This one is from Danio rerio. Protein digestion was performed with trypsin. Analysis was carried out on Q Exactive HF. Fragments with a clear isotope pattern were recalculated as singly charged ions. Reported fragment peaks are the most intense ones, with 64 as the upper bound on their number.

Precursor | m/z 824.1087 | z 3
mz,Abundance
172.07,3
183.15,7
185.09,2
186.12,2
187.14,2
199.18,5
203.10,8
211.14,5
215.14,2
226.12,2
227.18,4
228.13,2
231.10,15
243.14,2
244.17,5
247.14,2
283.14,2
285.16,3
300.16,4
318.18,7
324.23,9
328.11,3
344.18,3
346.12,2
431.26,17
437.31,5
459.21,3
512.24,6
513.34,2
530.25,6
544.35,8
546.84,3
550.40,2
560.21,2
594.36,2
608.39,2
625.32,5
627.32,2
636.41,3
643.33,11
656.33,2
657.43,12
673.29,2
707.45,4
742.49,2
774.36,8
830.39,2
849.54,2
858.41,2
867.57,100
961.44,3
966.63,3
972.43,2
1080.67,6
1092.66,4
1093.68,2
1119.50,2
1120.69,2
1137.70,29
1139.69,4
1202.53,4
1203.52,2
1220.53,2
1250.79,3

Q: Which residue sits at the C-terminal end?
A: Lysine [K].

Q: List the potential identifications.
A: TELDALMTDETIGNVPILILGNK
How sure: firm

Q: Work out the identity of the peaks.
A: 318.18 is y3+; 431.26 is y4+; 544.35 is y5+; 657.43 is y6+; 867.57 is y8+; 966.63 is y9+; 1080.67 is y10+; 1137.70 is y11+; 1250.79 is y12+; 231.10 is b2+; 344.18 is b3+; 459.21 is b4+; 530.25 is b5+; 643.33 is b6+; 774.36 is b7+; 1119.50 is b10+; 1220.53 is b11+; 512.24 is b5-H2O+; 625.32 is b6-H2O+; 972.43 is b9-H2O+; 1202.53 is b11-H2O+; 203.10 is a2+; 172.07 is int(GN); 183.15 is int(PI-CO); 187.14 is int(TI-CO); 199.18 is int(IL-CO); 211.14 is int(PI); 215.14 is int(TI); 227.18 is int(IL); 243.14 is int(EL); 285.16 is int(IGN); 300.16 is int(LDA); 324.23 is int(PIL); 328.11 is int(TDE-H2O); 346.12 is int(TDE); 437.31 is int(PILI); 550.40 is int(PILIL)

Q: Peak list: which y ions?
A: y3, y4, y5, y6, y8, y9, y10, y11 and y12.

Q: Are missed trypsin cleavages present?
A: No, none.

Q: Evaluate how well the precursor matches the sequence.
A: Since the calculated m/z is 824.1085, the error works out to +0.3 ppm.

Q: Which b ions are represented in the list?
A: b2, b3, b4, b5, b6, b7, b10 and b11.